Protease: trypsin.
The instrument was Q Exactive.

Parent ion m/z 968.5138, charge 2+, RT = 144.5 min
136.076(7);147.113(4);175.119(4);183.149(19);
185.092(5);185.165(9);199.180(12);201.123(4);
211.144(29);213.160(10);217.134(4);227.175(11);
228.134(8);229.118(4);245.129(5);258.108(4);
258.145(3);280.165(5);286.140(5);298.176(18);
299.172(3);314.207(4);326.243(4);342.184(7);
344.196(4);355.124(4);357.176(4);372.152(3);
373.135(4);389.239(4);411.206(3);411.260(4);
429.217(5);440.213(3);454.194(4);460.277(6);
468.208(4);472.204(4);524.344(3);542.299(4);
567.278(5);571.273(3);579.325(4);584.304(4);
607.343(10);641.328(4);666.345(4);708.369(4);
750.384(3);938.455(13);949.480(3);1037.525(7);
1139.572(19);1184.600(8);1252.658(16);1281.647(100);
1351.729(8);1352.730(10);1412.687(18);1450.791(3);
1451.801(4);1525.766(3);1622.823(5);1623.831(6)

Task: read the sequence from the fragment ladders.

Precursor (2+) at m/z 968.5138: neutral mass 1935.013 Da.

y fragments, read from the C-terminus, starting with one water and one proton (19.018):
y1 175.119: +156.101 = R
y? 579.325: +404.206 = a gap that this step does not resolve
y? 708.369: +129.044 = E
y? 938.455: +230.086 = tentatively E + T, order unknown
y? 1037.525: +99.070 = V
y? 1184.600: +147.075 = F
y? 1281.647: +97.047 = P
y? 1412.687: +131.040 = M
y? 1525.766: +113.079 = L/I
y? 1622.823: +97.057 = P
The gap from the last y ion to the whole peptide (MH+) is 313.20, which corresponds to a gap that this step does not resolve

b ions read from the N-terminal end; the starting point is a proton (1.007):
b2 227.175: +226.168 = a mass that would fit L/I + L/I
b3 314.207: +87.032 = S
b4 411.260: +97.053 = P
b5 524.344: +113.084 = L/I

Result: (226.168 Da)SPLMPFV(230.086 Da)E(404.206 Da)R, incomplete where a mass is shown. L is written for L/I.

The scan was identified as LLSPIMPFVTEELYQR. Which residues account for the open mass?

LL weighs 226.168, for the gap of 226.168.
TE weighs 230.090, for the gap of 230.086.
LYQ weighs 404.206, for the gap of 404.206.
Total: 1935.018 Da calculated, 1935.013 Da from the precursor.

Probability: 0.99
Explained peaks: 136.076: Imm-Y, 175.119: y1, 183.149: int. PI-CO, 185.092: int. SP, 199.180: a2, 201.123: int. LS, 211.144: int. PI, 217.134: int. PF-CO, 227.175: b2, 245.129: int. PF, 280.165: int. LSP-H2O, 298.176: int. LSP, 314.207: b3, 342.184: int. PIM, 344.196: int. PFV, 411.260: b4, 429.217: int. SPIM, 524.344: b5, 579.325: y4, 641.328: y10++, 708.369: y5, 938.455: y7, 1037.525: y8, 1184.600: y9, 1281.647: y10, 1412.687: y11, 1525.766: y12, 1622.823: y13, 1623.831: y13 iso1